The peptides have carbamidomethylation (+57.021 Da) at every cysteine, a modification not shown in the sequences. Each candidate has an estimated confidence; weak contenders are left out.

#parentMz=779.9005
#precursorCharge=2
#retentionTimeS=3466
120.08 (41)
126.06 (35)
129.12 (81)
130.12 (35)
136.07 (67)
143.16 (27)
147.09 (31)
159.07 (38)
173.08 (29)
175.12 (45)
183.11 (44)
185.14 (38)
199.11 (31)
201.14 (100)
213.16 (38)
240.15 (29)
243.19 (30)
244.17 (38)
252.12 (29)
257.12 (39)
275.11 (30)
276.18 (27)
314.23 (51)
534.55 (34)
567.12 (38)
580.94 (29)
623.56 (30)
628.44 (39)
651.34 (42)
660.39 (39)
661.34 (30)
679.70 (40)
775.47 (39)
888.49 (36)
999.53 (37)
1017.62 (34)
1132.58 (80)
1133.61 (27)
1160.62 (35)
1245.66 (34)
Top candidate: AELLDEIDKLEDR - very strong, 99%
Error: -1.4 ppm; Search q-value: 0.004; Protein: Uncharacterized protein (A0A913XP83); Organism: Exaiptasia diaphana; Observed mass: 1557.786 Da
Peak annotations: 173.08 = a2; 175.12 = y1; 183.11 = b2-H2O; 201.14 = b2; 314.23 = b3; 567.12 = y9++; 623.56 = y10++; 660.39 = y5; 775.47 = y6; 888.49 = y7; 1017.62 = y8; 1132.58 = y9; 1133.61 = y9 isotope; 1245.66 = y10

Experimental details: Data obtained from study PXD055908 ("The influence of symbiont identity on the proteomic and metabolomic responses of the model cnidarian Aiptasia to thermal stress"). Source species: Exaiptasia diaphana. Sample details: material: host tissue fraction (symbionts removed). The protein sample was treated with trypsin for digestion. The instrument was Orbitrap Fusion Lumos, and the fragmentation method was HCD. The fragment scans are low resolution (about ±0.5 m/z).